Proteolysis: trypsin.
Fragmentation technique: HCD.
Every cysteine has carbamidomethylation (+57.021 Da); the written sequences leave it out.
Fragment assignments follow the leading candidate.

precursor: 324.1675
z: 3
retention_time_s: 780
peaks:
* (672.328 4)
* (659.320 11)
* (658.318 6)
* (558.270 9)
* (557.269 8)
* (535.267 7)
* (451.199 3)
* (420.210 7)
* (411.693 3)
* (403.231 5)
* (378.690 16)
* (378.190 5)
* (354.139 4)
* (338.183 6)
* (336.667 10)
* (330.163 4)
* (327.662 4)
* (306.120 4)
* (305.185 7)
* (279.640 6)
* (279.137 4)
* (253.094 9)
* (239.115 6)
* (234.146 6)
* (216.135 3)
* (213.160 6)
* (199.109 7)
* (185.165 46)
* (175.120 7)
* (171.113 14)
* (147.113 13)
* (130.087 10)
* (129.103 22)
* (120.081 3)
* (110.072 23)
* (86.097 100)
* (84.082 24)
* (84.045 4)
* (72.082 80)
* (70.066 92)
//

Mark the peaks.
86.097 = immonium L/I, 110.072 = immonium H, 171.113 = b2, 336.667 = y5++, 175.120 = y1, 535.267 = y4, 672.328 = y5, 84.045 = immonium Q-NH3, 327.662 = y5-H2O++

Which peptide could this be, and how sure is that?
LGQHSCLR [0.98]